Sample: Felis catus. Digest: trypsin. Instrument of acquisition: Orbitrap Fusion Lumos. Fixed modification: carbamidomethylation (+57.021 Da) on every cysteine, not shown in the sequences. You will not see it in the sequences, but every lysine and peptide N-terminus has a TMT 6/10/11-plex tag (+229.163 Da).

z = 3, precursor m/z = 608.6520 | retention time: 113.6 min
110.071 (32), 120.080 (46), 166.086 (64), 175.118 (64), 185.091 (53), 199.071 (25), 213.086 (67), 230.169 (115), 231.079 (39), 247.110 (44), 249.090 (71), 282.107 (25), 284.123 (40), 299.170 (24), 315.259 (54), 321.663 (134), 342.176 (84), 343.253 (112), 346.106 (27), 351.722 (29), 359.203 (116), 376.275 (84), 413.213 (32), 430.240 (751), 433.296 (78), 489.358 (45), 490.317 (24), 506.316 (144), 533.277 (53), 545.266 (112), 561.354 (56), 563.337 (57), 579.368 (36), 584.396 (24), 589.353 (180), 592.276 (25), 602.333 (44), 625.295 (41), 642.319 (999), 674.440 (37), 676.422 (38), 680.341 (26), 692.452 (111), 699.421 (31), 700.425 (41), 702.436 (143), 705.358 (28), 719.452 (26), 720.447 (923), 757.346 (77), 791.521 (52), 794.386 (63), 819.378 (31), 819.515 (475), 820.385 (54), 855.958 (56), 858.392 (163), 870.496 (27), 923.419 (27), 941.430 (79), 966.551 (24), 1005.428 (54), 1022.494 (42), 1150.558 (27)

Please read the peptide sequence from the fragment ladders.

The neutral mass of the precursor (m/z 608.6520, 3+) is 1822.934 Da.

Take water plus a proton (19.018) as the start and read the y series from the C-terminus:
y1 175.118: +156.100 = R
y3 359.203: +184.085 = a gap that fits P + S (order open)
y4 430.240: +71.037 = A
y5 545.266: +115.026 = D
y6 642.319: +97.053 = P
y7 757.346: +115.027 = D
y8 858.392: +101.046 = T
y9 1005.428: +147.036 = M(+15.99)
From: last y ion; to: whole peptide (MH+); difference: 818.51 = residues not identified by this step

The b ladder begins at 1.007 (a proton) and is read from the N-terminus:
b1 343.253: +342.246 = L/I with the terminal +229.16
b2 506.316: +163.063 = Y
b4 720.447: +214.131 = a gap that fits L/I + T (order open)
b5 819.515: +99.068 = V
b6 966.551: +147.036 = M(+15.99)

What the steps support is LY<gap 214.131>VM(+15.99)TDPDA<gap 184.085>R; they leave the rest open. Any L could be I.

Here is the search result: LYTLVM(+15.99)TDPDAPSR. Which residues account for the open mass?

TL accounts for the 214.131 gap (calc. 214.132).
PS accounts for the 184.085 gap (calc. 184.085).
Peptide mass: 1822.934 Da (calculated).

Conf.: 0.99
Peak assignments: 175.12: y1 | 185.09: int PS | 213.09: int DP | 230.17: intact tag | 231.08: int M(+15.99)T-18 | 247.11: int VM(+15.99) | 249.09: int M(+15.99)T | 284.12: int PDA | 315.26: a1 | 321.66: y6(2+) | 342.18: y3-17 | 343.25: b1 | 359.20: y3 | 413.21: y4-17 | 430.24: y4 | 506.32: b2 | 545.27: y5 | 579.37: a3 | 589.35: b3-18 | 625.30: y6-17 | 642.32: y6 | 692.45: a4 | 702.44: b4-18 | 720.45: b4 | 757.35: y7 | 791.52: a5 | 819.52: b5 | 858.39: y8 | 941.43: y9-64 | 966.55: b6 | 1005.43: y9